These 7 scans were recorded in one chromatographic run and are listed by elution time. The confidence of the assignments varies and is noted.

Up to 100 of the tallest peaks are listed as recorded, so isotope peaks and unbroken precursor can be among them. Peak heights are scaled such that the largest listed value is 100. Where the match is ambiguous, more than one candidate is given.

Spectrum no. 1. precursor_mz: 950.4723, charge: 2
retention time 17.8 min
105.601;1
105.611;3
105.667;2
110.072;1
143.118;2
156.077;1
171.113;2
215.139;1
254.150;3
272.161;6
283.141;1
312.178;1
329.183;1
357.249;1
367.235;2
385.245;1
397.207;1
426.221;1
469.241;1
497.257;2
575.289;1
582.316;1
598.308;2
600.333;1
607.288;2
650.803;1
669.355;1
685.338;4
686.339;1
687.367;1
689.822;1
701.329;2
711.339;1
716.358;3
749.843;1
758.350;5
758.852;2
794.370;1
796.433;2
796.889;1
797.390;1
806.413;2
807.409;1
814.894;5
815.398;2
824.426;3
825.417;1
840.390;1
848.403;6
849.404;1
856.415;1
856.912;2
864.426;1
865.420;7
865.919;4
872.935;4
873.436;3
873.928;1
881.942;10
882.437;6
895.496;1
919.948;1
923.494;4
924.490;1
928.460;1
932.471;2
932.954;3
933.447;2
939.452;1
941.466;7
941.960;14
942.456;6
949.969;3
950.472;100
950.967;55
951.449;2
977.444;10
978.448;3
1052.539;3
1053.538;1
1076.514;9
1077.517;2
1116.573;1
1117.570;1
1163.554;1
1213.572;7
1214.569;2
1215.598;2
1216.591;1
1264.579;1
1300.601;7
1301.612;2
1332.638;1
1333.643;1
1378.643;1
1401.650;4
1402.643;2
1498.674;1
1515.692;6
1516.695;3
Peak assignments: none
Candidate: not identified

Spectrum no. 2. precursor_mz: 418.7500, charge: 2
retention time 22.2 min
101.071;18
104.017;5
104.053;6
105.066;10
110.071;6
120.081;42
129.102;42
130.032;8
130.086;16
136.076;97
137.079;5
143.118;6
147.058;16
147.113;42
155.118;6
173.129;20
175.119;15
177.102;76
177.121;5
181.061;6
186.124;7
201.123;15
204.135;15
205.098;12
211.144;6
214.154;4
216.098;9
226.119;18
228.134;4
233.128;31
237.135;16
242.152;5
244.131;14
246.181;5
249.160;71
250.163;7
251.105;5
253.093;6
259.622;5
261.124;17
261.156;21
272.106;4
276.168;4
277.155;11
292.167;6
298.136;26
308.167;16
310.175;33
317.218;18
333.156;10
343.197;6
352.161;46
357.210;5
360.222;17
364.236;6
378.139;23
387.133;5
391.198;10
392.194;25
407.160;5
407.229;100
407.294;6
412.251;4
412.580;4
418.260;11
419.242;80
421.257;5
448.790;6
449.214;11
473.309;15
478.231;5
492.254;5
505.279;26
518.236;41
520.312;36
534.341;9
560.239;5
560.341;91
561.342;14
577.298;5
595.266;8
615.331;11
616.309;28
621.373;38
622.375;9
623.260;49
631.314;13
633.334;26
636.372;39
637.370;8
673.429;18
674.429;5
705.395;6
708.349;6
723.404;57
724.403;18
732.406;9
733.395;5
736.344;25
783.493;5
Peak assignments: [(147.113, "y1 +K"), (246.181, "y2 +V"), (360.222, "y3 +N"), (473.309, "y4 +I"), (636.372, "y5 +Y"), (723.404, "y6 +S"), (201.123, "b2 +LS"), (129.102, "y1-H2O"), (130.086, "y1-NH3"), (343.197, "y3-NH3"), (310.175, "y5-NH3++"), (705.395, "y6-H2O"), (173.129, "a2"), (391.198, "YIN internal"), (478.231, "SYIN internal"), (136.076, "Y immonium"), (137.079, "Y immonium M+1"), (637.370, "y5 M+1"), (724.403, "y6 M+1")]
Candidate: LSYINVK [fairly confident, 95%]
Precursor error: +6.1 ppm

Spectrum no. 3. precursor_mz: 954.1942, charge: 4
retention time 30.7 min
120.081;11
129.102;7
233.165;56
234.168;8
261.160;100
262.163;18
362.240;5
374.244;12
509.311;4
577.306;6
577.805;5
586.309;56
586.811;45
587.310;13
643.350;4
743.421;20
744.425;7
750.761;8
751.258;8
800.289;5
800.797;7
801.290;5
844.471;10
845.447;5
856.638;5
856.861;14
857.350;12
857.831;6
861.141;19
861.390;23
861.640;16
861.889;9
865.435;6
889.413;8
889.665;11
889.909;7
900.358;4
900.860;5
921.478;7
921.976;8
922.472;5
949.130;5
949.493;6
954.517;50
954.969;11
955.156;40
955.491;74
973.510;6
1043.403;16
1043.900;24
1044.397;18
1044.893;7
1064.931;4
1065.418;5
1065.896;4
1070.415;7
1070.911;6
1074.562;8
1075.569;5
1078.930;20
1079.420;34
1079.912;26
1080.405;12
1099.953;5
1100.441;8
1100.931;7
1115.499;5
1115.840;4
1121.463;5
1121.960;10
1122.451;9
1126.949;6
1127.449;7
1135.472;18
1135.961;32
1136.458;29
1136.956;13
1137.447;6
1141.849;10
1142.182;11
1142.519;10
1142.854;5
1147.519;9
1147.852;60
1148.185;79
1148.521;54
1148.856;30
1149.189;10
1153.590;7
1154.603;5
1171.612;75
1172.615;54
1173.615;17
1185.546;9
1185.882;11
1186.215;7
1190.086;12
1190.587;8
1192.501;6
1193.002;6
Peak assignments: none
Candidate: unknown

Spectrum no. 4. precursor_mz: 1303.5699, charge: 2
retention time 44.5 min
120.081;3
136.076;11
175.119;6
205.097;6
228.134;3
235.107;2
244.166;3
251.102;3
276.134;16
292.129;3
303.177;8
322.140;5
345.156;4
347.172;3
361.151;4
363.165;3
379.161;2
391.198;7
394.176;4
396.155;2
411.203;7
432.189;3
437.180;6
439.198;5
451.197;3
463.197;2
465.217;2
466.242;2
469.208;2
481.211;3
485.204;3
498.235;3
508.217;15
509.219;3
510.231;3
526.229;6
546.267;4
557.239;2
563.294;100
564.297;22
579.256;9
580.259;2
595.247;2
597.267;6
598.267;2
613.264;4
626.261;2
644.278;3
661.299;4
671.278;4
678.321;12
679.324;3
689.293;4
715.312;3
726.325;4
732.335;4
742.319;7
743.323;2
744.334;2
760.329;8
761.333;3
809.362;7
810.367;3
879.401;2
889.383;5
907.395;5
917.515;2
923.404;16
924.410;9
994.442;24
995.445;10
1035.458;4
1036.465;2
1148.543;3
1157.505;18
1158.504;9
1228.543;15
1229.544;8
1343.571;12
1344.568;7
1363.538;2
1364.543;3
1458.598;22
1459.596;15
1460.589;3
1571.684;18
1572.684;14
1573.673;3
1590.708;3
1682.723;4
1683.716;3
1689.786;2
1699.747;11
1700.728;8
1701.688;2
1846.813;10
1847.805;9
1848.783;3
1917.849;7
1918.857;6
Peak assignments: none
Candidate: no confident match

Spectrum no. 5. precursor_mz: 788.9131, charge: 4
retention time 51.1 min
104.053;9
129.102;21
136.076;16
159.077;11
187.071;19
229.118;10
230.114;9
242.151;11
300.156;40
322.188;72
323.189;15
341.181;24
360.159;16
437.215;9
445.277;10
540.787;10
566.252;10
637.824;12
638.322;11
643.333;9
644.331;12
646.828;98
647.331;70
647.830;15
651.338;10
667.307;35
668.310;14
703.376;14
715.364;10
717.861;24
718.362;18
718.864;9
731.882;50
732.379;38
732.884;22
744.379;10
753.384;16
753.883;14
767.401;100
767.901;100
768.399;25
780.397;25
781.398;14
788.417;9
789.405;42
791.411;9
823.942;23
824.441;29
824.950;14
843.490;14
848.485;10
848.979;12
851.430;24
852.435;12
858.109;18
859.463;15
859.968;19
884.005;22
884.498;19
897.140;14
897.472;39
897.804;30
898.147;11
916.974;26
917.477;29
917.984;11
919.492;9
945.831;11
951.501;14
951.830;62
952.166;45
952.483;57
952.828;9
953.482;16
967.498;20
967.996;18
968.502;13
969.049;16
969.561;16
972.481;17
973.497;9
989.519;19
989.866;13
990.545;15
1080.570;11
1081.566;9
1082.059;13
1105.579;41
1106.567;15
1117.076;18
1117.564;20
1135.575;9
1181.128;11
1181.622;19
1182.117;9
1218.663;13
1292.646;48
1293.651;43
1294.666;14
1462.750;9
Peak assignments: none
Candidate: not identified

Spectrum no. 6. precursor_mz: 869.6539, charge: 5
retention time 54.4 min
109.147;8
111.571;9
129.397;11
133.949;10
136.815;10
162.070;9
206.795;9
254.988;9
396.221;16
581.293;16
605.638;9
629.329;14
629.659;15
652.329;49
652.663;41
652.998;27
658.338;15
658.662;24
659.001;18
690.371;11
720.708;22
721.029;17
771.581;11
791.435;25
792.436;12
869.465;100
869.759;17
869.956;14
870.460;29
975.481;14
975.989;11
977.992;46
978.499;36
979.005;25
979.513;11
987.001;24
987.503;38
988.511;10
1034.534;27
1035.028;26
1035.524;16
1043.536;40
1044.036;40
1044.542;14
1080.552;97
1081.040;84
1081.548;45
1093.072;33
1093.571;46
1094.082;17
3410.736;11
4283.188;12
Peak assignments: [(581.293, "y5"), (791.435, "y7 +PL"), (396.221, "y7++"), (975.481, "y16++"), (1080.552, "y18++ +PL"), (720.708, "y18+++"), (629.329, "b5"), (605.638, "b15+++"), (987.001, "b17++ +AS"), (658.338, "b17+++"), (1043.536, "b18++ +L"), (1093.072, "b19++ +V"), (977.992, "b17-H2O++"), (1034.534, "b18-H2O++"), (792.436, "y7 M+1"), (975.989, "y16++ M+1"), (978.499, "b17-H2O++ M+1"), (979.005, "b17-H2O++ M+2"), (979.513, "b17-H2O++ M+3"), (987.503, "b17++ M+1"), (1035.028, "b18-H2O++ M+1"), (1035.524, "b18-H2O++ M+2"), (1044.036, "b18++ M+1"), (1044.542, "b18++ M+2"), (1093.571, "b19++ M+1")]
Candidate: KLNWSPDIIHVHGWMASLVPLYLKEFYADEPLFAESK [tentative, 60%]

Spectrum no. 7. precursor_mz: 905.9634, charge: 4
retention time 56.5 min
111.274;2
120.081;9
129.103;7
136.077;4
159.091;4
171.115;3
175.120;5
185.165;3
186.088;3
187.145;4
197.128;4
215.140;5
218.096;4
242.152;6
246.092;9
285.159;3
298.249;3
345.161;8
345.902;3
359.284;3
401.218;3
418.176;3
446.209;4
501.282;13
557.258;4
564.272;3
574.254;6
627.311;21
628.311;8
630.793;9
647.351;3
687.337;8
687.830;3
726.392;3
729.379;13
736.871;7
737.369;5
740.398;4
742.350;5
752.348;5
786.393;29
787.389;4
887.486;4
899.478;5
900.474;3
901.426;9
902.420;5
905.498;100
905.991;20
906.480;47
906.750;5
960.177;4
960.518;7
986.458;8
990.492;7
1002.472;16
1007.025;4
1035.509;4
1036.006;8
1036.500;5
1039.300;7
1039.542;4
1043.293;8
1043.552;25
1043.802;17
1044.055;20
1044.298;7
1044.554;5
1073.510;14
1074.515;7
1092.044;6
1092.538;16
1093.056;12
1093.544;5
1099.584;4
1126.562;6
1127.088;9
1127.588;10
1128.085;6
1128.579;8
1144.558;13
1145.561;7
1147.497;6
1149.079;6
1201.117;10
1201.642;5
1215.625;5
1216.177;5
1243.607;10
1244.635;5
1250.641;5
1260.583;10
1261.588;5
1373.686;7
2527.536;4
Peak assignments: none
Candidate: unknown
A peptide near this m/z would explain some peaks: NMVTGAAQMDGAILVVAATDGPMPQTR, 3+, precursor 905.78. Ions: y1 175.120, b2 246.092, b3 345.161, b4 446.209, y7 786.393, y8 901.426, y9 1002.472, y10 1073.510, y12 1243.607

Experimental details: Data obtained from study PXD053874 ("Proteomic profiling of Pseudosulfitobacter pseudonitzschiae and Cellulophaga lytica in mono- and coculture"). Species in the dataset: Cellulophaga lytica and Pseudosulfitobacter pseudonitzschiae. Experimental condition: material: cells from agar colonies; medium: RMAR agar (1.2% agar). The proteins underwent trypsin digestion. Spectra were recorded on Orbitrap Exploris 480 using HCD fragmentation.